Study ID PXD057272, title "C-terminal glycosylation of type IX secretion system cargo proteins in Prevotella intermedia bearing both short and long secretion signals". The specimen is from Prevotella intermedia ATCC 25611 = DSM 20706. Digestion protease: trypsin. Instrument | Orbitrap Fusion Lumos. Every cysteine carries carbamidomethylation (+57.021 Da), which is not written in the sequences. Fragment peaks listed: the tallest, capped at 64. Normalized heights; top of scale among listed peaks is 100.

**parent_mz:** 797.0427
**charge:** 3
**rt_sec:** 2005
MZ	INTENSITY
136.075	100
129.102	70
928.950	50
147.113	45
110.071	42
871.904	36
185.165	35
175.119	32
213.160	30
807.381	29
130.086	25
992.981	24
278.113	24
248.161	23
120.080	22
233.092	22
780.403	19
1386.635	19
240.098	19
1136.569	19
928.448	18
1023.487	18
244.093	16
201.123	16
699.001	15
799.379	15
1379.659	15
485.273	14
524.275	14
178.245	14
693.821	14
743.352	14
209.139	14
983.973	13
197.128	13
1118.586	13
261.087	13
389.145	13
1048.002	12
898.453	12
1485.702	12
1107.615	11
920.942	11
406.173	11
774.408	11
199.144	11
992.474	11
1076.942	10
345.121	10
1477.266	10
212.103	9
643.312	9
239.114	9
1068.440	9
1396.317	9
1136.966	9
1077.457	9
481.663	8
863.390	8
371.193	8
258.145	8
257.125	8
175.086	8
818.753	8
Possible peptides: {"YNQQLEQVANNREYDM(diox)LTK": "90%"}
PTMs: dioxidation on M16 | Precursor error: +2.0 ppm | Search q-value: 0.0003 | Residues the ladder does not order: Y1-N2, A9-D15, M16-L17
Fragment assignments:
y1 +K: 147.113
y2 +T: 248.161
y4 +M(diox)L: 524.275
y11: 1386.635
y11^2: 693.821
y12 +V: 1485.702
y12^2: 743.352
y13^2 +Q: 807.381
y14^2 +E: 871.904
y15^2 +L: 928.448
y16^2 +Q: 992.474
b2 +YN: 278.113
b3 +Q: 406.173
y1-H2O: 129.102
y1-NH3: 130.086
y14-NH3^2: 863.390
y17-NH3^2: 1048.002
b2-NH3: 261.087
b3-NH3: 389.145
internal QLE: 371.193
Imm-Y: 136.075
y16^2 13C: 992.981